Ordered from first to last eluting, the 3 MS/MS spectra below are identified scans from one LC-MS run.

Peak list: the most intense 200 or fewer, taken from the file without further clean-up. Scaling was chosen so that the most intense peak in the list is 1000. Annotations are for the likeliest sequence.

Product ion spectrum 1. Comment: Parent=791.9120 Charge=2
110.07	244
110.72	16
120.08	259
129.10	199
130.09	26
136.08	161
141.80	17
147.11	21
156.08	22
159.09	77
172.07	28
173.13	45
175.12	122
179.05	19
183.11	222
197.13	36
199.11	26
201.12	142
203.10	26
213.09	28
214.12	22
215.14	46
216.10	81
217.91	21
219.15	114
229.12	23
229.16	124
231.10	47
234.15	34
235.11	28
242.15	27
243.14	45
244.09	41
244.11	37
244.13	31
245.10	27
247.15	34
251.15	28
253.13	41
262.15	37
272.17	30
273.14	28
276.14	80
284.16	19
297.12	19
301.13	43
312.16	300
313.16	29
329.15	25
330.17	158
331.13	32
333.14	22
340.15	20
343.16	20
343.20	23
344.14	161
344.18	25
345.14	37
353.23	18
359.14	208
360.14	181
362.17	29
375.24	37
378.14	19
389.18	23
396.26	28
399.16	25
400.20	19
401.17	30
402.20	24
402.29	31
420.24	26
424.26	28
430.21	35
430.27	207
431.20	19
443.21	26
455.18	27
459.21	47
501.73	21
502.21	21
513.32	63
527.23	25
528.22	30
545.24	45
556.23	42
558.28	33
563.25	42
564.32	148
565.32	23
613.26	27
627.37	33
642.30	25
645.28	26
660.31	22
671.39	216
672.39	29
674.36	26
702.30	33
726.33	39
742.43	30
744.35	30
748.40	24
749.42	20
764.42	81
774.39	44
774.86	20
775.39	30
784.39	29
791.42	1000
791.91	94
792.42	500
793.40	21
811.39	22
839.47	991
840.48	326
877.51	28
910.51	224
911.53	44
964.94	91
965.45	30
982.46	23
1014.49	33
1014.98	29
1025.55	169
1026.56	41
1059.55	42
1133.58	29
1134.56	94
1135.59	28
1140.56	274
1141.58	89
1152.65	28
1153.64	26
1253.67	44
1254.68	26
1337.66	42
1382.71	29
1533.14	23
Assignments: y1 +R = 175.12, y2 +S = 262.15, y3 +L = 375.24, y6 +PAQ = 671.39, y7 +A = 742.43, y8 +P = 839.47, y8(2+) = 420.24, y9 +A = 910.51, y10 +D = 1025.55, y11 +D = 1140.56, y12 +I = 1253.67, y13 +E = 1382.71, b2 +VT = 201.12, b3 +E = 330.17, b5 +ID = 558.28, b7 +DA = 744.35, b2-18 = 183.11, b3-18 = 312.16, b7-18 = 726.33, a2 = 173.13, precursor(2+) = 791.91, TE-28 internal = 203.10, TE-18 internal = 213.09, EI-28 internal = 215.14, ID internal = 229.12, TE internal = 231.10, QL internal = 242.15, EI internal = 243.14, TEI internal = 344.18, TEID internal = 459.21, b3-18 iso1 = 313.16, y6 iso1 = 672.39, y8 iso1 = 840.48, y12 iso1 = 1254.68
Proposed peptides:
* VTEIDDAPAPAQLSR | confident, 99%
Calculated mass: 1581.7999 Da
Cleavages seen: 11 of 14
Protein's organism: Nematostella vectensis
Measured neutral mass: 1581.809 Da
Residues the ladder does not order: V1-T2, P10-Q12

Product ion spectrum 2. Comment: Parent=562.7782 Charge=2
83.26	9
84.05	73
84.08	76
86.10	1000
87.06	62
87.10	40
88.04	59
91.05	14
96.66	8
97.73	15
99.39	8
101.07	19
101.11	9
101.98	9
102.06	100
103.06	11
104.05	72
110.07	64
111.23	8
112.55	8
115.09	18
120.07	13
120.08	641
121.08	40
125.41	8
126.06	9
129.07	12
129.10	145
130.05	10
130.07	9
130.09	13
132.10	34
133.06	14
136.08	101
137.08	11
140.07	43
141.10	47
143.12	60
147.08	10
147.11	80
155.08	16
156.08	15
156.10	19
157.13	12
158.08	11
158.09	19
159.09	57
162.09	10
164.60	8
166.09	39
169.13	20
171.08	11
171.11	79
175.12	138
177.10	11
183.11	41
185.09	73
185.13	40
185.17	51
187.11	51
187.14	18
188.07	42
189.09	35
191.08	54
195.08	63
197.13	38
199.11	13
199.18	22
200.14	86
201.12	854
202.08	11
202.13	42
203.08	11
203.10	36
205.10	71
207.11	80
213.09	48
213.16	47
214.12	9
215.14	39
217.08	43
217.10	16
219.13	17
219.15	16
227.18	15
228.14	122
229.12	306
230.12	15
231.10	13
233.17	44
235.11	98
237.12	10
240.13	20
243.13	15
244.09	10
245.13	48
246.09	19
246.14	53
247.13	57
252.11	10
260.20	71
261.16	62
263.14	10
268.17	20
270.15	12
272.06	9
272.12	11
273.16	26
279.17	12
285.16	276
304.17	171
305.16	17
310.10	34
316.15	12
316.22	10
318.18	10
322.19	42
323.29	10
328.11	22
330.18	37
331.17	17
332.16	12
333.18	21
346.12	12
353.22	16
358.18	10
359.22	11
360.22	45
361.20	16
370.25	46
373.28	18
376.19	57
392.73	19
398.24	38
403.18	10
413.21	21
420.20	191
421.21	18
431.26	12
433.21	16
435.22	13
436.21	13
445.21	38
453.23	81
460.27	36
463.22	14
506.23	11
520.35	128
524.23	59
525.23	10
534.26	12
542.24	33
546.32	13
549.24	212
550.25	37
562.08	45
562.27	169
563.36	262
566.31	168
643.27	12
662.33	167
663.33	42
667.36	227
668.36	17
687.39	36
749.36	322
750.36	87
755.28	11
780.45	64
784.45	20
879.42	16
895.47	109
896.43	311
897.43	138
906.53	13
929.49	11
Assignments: y1 +R = 175.12, y4 +GGM = 420.20, y5 +E = 549.24, y6 +L = 662.33, y7 +S = 749.36, y8 +F = 896.43, b2 +DL = 229.12, b3 +F = 376.19, b4 +S = 463.22, y1-17 = 158.09, y4-17 = 403.18, b3-18 = 358.18, b4-18 = 445.21, a1 = 88.04, a2 = 201.12, FS-28 internal = 207.11, LE-28 internal = 215.14, FS-18 internal = 217.10, LF-28 internal = 233.17, FS internal = 235.11, LE internal = 243.13, EGG internal = 244.09, GGM internal = 246.09, LF internal = 261.16, immonium E-18 = 84.05, immonium L/I = 86.10, immonium E = 102.06, immonium M = 104.05, immonium F = 120.08, immonium L/I iso1 = 87.10, immonium F iso1 = 121.08, a2 iso1 = 202.13, b2 iso1 = 230.12, y4 iso1 = 421.21, y5 iso1 = 550.25, y6 iso1 = 663.33, y7 iso1 = 750.36, y8 iso1 = 897.43
Proposed peptides:
* DLFSLEGGMR | confident, 99%
Calculated mass: 1123.5332 Da
Cleavages seen: 6 of 9
Measured neutral mass: 1123.542 Da
Residues the ladder does not order: D1-L2, G7-M9

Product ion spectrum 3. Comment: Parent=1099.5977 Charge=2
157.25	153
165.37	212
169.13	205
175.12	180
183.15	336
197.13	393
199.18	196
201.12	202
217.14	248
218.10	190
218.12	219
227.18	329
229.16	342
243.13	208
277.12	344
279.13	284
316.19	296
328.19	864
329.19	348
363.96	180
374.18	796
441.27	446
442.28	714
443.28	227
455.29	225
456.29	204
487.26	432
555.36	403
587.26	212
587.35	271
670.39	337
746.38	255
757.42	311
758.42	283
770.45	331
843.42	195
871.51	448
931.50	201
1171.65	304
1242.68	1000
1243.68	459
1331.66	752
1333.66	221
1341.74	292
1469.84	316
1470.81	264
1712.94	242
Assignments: y1 +R = 175.12, y5 = 587.35, y10 = 1171.65, y11 +A = 1242.68, y12 +V = 1341.74, b3 +IME = 374.18, b4 +L = 487.26, a2 = 217.14, y11 iso1 = 1243.68
Proposed peptides:
* IMELLEQVANEEVIGELLR | probable, 90%
Calculated mass: 2197.1664 Da
Cleavages seen: 7 of 18
Protein's organism: Nematostella vectensis
Measured neutral mass: 2197.181 Da
Residues the ladder does not order: I1-E3, L5-Q7, N10-I14, G15-L18

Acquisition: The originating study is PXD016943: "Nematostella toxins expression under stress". Derived from Nematostella vectensis. Recorded for this sample: material: whole polyps (3 females pooled); strain: North Carolina population; treatment: control (20 °C, normal conditions). Cleavage enzyme: trypsin. Tandem mass spectra were obtained on Q Exactive by means of HCD fragmentation.